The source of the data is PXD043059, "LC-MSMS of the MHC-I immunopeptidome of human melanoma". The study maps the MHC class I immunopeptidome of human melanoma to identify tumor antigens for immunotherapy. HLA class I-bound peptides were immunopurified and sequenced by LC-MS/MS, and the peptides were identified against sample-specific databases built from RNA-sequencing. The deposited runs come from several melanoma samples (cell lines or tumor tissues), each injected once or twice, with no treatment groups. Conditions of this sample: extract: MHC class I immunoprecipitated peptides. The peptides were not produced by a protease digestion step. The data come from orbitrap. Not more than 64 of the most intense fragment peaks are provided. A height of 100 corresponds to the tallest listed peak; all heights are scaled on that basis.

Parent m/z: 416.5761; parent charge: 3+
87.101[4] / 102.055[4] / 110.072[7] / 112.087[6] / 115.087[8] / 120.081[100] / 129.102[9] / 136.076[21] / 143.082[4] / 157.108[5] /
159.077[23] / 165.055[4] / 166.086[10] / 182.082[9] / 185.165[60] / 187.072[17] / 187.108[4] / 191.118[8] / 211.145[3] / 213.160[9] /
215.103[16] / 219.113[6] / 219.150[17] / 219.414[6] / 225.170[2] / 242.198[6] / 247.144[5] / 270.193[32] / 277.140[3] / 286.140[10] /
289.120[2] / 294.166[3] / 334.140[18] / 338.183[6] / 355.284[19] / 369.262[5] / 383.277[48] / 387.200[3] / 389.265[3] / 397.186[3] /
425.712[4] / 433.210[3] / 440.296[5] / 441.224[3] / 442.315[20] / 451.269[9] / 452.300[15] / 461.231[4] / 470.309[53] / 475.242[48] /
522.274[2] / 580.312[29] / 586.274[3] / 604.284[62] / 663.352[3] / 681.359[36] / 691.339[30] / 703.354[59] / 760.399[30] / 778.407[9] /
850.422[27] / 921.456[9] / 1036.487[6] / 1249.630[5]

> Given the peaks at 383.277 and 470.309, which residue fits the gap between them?
Delta = 87.032; match: serine (S) (residue mass 87.032).

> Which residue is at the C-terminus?
Tyrosine, i.e. Y.

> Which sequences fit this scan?
RLLSPTERLY
Match confidence: firm, 99%
Could also be: none in contention

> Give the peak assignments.
102.055 (imm. E) | 112.087 (imm. R-NH3) | 136.076 (imm. Y) | 182.082 (y1+) | 242.198 (a2+) | 270.193 (b2+) | 286.140 (int(SPT)) | 355.284 (a3+) | 383.277 (b3+) | 387.200 (int(TER)) | 442.315 (a4+) | 451.269 (y3+) | 452.300 (b4-H2O+) | 470.309 (b4+) | 580.312 (y4+) | 663.352 (y5-H2O+) | 681.359 (y5+) | 760.399 (y6-H2O+) | 778.407 (y6+)
Probable second peptide in the scan: LVDAFVEHRY, charge 3, m/z 416.88; its peaks: 213.160 (b2+) | 338.183 (y2+) | 475.242 (y3+) | 604.284 (y4+) | 703.354 (y5+) | 850.422 (y6+) | 921.456 (y7+) | 1036.487 (y8+)